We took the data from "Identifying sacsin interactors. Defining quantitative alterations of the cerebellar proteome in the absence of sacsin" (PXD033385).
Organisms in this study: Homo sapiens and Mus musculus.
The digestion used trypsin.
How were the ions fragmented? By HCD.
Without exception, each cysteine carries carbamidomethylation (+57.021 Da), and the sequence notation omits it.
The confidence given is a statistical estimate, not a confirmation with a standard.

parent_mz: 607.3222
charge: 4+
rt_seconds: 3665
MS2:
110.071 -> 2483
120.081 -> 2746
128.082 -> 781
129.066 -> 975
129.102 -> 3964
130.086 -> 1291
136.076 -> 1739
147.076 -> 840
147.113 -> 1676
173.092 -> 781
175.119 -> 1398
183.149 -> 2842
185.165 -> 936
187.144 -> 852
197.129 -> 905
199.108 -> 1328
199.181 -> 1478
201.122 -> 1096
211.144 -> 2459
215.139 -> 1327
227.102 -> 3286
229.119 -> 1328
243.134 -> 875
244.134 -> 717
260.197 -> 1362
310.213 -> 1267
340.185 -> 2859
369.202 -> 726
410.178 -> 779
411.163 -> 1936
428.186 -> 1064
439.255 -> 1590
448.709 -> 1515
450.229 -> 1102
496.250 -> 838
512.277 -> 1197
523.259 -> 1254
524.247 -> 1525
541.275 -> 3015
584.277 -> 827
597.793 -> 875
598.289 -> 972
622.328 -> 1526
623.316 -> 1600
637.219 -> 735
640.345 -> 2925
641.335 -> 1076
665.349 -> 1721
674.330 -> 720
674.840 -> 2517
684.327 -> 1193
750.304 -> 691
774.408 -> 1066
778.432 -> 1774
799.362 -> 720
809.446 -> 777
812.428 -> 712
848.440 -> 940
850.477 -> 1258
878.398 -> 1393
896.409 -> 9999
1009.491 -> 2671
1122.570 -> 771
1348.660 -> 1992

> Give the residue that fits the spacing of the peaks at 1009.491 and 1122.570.
The residue matching the gap of 113.079 is leucine or isoleucine (L/I), residue mass 113.084.

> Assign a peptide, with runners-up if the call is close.
QQNGIVPIVEPEILPDGDHDLK
Confidence in the match: 90%
Could also be: nothing close

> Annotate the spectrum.
110.07  Imm-H
129.10  y1-H2O+
130.09  y1-NH3+
147.11  y1+
183.15  internal PI-CO
197.13  internal VP
199.11  internal EP-CO
201.12  internal VE-CO
211.14  internal PI
215.14  internal EI-CO
227.10  internal EP
229.12  internal VE
243.13  internal EI
260.20  y2+
310.21  internal IVP
340.19  internal PEI
410.18  b4-H2O+
411.16  b4-NH3+
428.19  b4+
439.26  internal PIVE
448.71  y8++
450.23  y12+++
496.25  y9-H2O++
512.28  y4+
523.26  b5-H2O+
524.25  b5-NH3+
541.28  b5+
622.33  b6-H2O+
623.32  b6-NH3+
637.22  internal PDGDHD
640.35  b6+
665.35  internal PIVEPE
674.84  y12++
684.33  y6+
799.36  y7+
850.48  b8+
878.40  y8-H2O+
896.41  y8+
1009.49  y9+
1122.57  y10+
1348.66  y12+

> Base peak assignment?
What appears at m/z 896.409 is y8+, namely the last 8 residues (PDGDHDLK), charge 1+.

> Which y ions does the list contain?
y1, y2, y4, y6, y7, y8, y9, y10 and y12.

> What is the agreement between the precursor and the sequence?
Calculated m/z: 607.3195; error: +4.4 ppm.